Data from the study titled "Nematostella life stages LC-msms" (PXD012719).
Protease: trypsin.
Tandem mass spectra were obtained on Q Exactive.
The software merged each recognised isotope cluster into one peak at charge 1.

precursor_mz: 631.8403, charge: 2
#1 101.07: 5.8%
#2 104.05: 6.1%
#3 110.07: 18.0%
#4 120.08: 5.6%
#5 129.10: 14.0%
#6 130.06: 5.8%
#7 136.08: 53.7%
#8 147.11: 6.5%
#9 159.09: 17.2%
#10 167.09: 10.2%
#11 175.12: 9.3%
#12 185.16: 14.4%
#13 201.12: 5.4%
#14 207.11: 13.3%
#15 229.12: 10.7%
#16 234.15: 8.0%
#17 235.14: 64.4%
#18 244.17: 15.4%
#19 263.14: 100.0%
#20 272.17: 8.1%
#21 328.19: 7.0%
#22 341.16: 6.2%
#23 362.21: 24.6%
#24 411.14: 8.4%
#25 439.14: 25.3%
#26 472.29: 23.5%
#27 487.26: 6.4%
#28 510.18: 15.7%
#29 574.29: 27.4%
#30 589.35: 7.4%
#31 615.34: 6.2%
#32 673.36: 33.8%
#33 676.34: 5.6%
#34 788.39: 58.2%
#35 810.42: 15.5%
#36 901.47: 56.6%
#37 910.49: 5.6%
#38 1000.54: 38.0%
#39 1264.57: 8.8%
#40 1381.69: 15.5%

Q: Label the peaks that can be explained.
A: 175.12 -> y(1) +R | 272.17 -> y(2) +P | 487.26 -> y(4) +TN | 574.29 -> y(5) +S | 673.36 -> y(6) +V | 788.39 -> y(7) +D | 901.47 -> y(8) +I | 1000.54 -> y(9) +V | 263.14 -> b(2) +VY | 362.21 -> b(3) +V | 235.14 -> a(2) | 201.12 -> int(ID-CO) | 229.12 -> int(ID) | 328.19 -> int(VID) | 136.08 -> immonium Y

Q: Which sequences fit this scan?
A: VYVIDVSTNPR
Assignment confidence: secure, 99%
Not ruled out: n/a

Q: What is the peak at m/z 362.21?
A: The signal at m/z 362.21 is annotated b(3): the first 3 residues (VYV), charge 1+.

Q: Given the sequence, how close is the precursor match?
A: We calculate m/z 631.8406, so the error is -0.5 ppm.

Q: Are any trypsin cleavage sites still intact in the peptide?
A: None present.

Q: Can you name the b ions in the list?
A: b2 and b3.